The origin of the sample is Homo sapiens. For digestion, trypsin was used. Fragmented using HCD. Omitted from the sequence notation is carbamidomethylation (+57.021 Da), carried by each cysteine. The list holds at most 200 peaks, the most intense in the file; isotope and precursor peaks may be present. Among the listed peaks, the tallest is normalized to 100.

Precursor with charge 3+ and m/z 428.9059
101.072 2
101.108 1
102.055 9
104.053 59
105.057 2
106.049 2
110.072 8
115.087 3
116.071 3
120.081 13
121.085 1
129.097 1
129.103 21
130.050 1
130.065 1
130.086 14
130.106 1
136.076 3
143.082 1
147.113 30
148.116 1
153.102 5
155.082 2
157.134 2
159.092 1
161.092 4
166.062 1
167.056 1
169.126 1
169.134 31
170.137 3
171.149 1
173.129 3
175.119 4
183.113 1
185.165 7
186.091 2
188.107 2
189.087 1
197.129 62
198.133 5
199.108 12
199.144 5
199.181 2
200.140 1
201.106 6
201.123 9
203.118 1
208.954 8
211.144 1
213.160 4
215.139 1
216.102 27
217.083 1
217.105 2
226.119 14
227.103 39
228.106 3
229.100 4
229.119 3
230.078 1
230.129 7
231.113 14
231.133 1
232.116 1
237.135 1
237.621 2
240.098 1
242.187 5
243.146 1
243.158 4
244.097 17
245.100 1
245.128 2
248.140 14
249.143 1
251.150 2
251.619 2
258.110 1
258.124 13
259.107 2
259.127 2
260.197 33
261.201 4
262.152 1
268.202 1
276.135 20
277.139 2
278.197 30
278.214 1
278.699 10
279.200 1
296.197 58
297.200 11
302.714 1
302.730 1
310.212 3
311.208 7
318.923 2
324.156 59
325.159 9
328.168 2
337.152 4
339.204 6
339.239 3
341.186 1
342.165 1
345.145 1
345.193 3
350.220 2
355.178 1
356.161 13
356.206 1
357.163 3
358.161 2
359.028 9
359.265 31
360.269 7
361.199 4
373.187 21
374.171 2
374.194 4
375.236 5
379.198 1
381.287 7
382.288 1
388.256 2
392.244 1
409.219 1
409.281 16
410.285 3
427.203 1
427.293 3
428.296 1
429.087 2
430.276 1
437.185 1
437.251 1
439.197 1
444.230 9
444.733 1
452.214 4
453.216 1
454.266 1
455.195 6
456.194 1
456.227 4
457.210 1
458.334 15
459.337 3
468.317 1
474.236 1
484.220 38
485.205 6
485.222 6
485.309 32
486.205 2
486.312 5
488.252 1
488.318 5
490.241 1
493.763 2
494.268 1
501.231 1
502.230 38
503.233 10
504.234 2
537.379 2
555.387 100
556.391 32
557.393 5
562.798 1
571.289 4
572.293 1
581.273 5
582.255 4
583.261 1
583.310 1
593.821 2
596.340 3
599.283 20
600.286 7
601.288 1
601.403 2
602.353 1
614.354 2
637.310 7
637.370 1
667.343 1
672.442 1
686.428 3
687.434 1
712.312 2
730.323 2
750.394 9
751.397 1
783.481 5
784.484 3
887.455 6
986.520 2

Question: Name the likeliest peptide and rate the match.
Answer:
#1 QFPEPMPVVLK [secure]

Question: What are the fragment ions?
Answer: y1 at 147.113; y2 at 260.197; y3 at 359.265; y4 at 458.334; y5 at 555.387; y5++ at 278.197; y6 at 686.428; y7 at 783.481; y7++ at 392.244; b2 at 276.135; b3 at 373.187; b4 at 502.230; b5 at 599.283; b6 at 730.323; y1-H2O at 129.103; y1-NH3 at 130.086; y2-H2O at 242.187; b2-H2O at 258.124; b2-NH3 at 259.107; b3-H2O at 355.178; b3-NH3 at 356.161; b4-H2O at 484.220; b4-NH3 at 485.205; b5-H2O at 581.273; b5-NH3 at 582.255; b6-H2O at 712.312; a1 at 101.072; a2 at 248.140; a3 at 345.193; a4 at 474.236; a5 at 571.289; int PV-CO at 169.134; int VV-CO at 171.149; int VL-CO at 185.165; int PV at 197.129; int PE-CO at 199.108; int VV at 199.144; int PM-CO at 201.106; int VL at 213.160; int PE at 227.103; int PM at 229.100; int FP at 245.128; int PVV at 296.197; int PEP at 324.156; int MPV at 328.168; int FPE at 374.171; int PVVL at 409.281; int PEPM at 455.195; int PMPVVL at 637.370; imm(K) at 101.108; imm(E) at 102.055; imm(M) at 104.053; imm(F) at 120.081; imm(M) isotope at 105.057; imm(F) isotope at 121.085; y1 isotope at 148.116; int PV-CO isotope at 170.137; int PV isotope at 198.133; int PE isotope at 228.106; a2 isotope at 249.143; b2-H2O isotope at 259.127; y2 isotope at 261.201; b2 isotope at 277.139; y5++ isotope at 278.699; y5++ 2nd isotope at 279.200; int PVV isotope at 297.200; int PEP isotope at 325.159; b3-NH3 isotope at 357.163; y3 isotope at 360.269; b3 isotope at 374.194; int PVVL isotope at 410.285; int PEPM isotope at 456.194; y4 isotope at 459.337; b4-H2O isotope at 485.222; b4-NH3 isotope at 486.205; b4 isotope at 503.233; b4 2nd isotope at 504.234; y5 isotope at 556.391; y5 2nd isotope at 557.393; a5 isotope at 572.293; b5-NH3 isotope at 583.261; b5 isotope at 600.286; b5 2nd isotope at 601.288; y6 isotope at 687.434; y7 isotope at 784.484

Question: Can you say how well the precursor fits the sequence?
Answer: Calculated m/z: 428.9055; error: +0.8 ppm.

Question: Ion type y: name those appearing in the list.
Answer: y1, y2, y3, y4, y5, y6 and y7.

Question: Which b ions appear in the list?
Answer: b2, b3, b4, b5 and b6.

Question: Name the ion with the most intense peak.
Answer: The identity of the m/z 555.387 peak is y5: the last 5 residues (PVVLK), charge 1+.